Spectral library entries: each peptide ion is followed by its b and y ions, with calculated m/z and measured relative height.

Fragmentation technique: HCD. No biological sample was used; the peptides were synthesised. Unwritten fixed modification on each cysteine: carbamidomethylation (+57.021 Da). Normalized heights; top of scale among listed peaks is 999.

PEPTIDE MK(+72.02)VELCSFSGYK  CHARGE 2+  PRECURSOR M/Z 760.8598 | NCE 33
- 332.164 ... 999 b2
- 454.230 ... 302 y4
- 431.232 ... 287 b3
- 688.330 ... 260 y6
- 147.113 ... 169 y1
- 367.198 ... 151 y3
- 601.298 ... 136 y5
- 560.275 ... 122 b4
- 310.176 ... 65 y2
- 1211.543 ... 31 b10
- 673.359 ... 17 b5

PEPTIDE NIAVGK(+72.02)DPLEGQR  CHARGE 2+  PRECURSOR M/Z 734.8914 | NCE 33
- 699.378 ... 999 y6
- 1071.543 ... 799 y9
- 228.134 ... 549 b2
- 299.171 ... 496 b3
- 1170.611 ... 425 y10
- 1241.648 ... 415 y11
- 814.405 ... 209 y7
- 360.199 ... 155 y3
- 175.119 ... 101 y1
- 1014.521 ... 96 y8
- 489.242 ... 46 y4
- 398.240 ... 37 b4
- 350.193 ... 17 y6^2+
- 455.261 ... 15 b5
- 602.326 ... 14 y5
- 536.275 ... 12 y9^2+
- 303.178 ... 11 y2
- 655.377 ... 11 b6
- 585.809 ... 7 y10^2+

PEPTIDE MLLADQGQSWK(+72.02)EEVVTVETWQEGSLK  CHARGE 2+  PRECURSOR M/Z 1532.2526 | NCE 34
- 1277.637 ... 999 y11
- 1077.521 ... 618 y9
- 948.479 ... 571 y8
- 661.352 ... 490 y6
- 847.431 ... 488 y7
- 404.250 ... 432 y4
- 245.132 ... 423 b2
- 1176.589 ... 373 y10
- 358.216 ... 370 b3
- 1376.706 ... 343 y12
- 533.293 ... 321 y5
- 1604.817 ... 200 y14
- 1475.774 ... 170 y13
- 1733.859 ... 164 y15
- 147.113 ... 144 y1
- 857.419 ... 139 b8
- 1058.517 ... 132 b18^2+
- 944.451 ... 123 b9
- 944.461 ... 123 b16^2+
- 672.339 ... 105 b6
- 1330.631 ... 105 b22^2+
- 1330.646 ... 105 b11
- 429.253 ... 90 b4

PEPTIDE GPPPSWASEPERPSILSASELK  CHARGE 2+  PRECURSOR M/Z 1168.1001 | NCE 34
- 155.081 ... 999 b2
- 1091.063 ... 559 y20^2+
- 1426.790 ... 525 y13
- 252.134 ... 362 b3
- 260.197 ... 237 y2
- 634.341 ... 219 y6
- 1139.589 ... 212 y21^2+
- 1642.865 ... 195 y15
- 909.410 ... 171 b9
- 147.113 ... 165 y1
- 1713.902 ... 156 y16
- 349.187 ... 152 b4
- 547.309 ... 150 y5

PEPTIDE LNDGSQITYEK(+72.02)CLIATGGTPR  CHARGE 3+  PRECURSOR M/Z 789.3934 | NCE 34
- 659.347 ... 999 y7
- 687.856 ... 999 y12^2+
- 772.431 ... 591 y8
- 588.310 ... 539 y6
- 487.262 ... 356 y5
- 885.515 ... 267 y9
- 175.119 ... 234 y1
- 272.172 ... 154 y2
- 1012.510 ... 109 y18^2+
- 430.241 ... 87 y4
- 728.357 ... 86 b7
- 1121.511 ... 82 b10
- 615.273 ... 81 b6
- 228.134 ... 72 b2
- 829.405 ... 64 b8
- 343.161 ... 48 b3
- 1321.627 ... 44 b11
- 992.468 ... 28 b9
- 400.183 ... 24 b4
- 487.215 ... 23 b5
- 373.219 ... 18 y3

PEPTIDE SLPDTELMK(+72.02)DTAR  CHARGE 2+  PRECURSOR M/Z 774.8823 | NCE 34
- 906.471 ... 999 y7
- 793.387 ... 973 y6
- 1136.562 ... 793 y9
- 1251.589 ... 739 y10
- 1348.641 ... 669 y11
- 175.119 ... 507 y1
- 662.347 ... 498 y5
- 1035.514 ... 438 y8
- 347.204 ... 369 y3
- 462.231 ... 289 y4
- 674.824 ... 271 y11^2+
- 201.123 ... 227 b2
- 246.156 ... 87 y2
- 298.176 ... 53 b3